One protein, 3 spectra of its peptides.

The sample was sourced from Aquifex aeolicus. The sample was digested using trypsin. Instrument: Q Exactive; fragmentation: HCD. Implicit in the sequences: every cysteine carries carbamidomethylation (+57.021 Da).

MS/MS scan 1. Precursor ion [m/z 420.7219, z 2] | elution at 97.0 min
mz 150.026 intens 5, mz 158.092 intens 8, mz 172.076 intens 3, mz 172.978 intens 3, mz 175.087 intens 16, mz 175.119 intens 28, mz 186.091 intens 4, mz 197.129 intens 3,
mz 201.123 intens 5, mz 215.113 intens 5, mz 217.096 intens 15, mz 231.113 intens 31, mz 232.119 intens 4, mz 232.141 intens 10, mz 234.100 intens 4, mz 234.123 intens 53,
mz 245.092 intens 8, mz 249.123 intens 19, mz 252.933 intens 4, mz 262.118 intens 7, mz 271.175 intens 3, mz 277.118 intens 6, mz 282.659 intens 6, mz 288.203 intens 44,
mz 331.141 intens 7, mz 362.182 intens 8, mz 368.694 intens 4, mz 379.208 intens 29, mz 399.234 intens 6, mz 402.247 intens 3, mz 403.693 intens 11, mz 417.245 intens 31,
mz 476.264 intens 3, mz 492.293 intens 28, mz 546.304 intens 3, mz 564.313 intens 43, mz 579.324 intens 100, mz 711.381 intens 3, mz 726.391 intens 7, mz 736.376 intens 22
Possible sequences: {"NFSLFGR": "99%"}
Fragment ions:
mz,ion
158.092,y1-NH3
175.119,y1
201.123,int(SL)
215.113,y2-NH3
232.141,y2
234.123,a2
245.092,b2-NH3
262.118,b2
331.141,b3-H2O
362.182,y3-NH3
379.208,y3
492.293,y4
579.324,y5
726.391,y6

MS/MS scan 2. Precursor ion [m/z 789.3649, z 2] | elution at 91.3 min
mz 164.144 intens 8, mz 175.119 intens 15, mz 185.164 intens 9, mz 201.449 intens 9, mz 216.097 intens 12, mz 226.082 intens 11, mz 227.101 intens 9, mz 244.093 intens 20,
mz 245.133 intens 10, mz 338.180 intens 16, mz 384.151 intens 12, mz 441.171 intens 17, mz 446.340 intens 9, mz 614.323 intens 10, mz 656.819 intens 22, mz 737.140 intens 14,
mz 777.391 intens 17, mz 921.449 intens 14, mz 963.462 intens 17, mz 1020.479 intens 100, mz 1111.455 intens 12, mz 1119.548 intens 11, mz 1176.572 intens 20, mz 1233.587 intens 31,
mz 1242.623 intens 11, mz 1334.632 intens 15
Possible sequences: {"ENTGGVGADYYIYR": "99%"}
Fragment ions:
mz,ion
175.119,y1
216.097,a2
226.082,b2-H2O
244.093,b2
338.180,y2
384.151,b4-H2O
441.171,b5-H2O
614.323,y4
777.391,y5
963.462,y7
1020.479,y8
1119.548,y9
1176.572,y10
1233.587,y11
1334.632,y12

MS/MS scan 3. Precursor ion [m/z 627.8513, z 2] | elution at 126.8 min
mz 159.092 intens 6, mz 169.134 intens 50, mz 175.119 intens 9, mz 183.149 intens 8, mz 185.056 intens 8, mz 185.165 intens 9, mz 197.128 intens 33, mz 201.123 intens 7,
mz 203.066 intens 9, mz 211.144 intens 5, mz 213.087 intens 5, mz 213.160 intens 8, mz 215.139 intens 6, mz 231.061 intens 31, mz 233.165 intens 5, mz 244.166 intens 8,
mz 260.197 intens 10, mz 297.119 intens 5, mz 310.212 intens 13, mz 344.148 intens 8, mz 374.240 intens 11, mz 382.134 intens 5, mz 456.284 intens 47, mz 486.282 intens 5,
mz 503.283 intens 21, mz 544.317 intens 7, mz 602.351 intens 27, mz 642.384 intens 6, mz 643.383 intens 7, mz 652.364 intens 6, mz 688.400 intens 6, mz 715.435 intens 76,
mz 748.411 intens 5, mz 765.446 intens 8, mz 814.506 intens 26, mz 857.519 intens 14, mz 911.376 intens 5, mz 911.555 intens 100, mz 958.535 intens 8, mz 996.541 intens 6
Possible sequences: {"DDLPVLVENLK": "99%"}
Fragment ions:
mz,ion
169.134,int(PV-CO)
183.149,int(LP-CO)
185.165,int(VL-CO)
197.128,int(PV)
203.066,a2
211.144,int(LP)
213.160,int(VL)
231.061,b2
260.197,y2
310.212,int(LPV)
344.148,b3
374.240,y3
456.284,y8++
503.283,y4
602.351,y5
652.364,int(PVLVEN)
715.435,y6
814.506,y7
911.555,y8

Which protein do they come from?
Uncharacterized protein aq_493 (aq_493, O66783).

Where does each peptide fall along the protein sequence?
DDLPVLVENLK (50-60), NFSLFGR (213-219), ENTGGVGADYYIYR (229-242).

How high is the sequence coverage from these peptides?
covered=32; length=322 residues; coverage=10%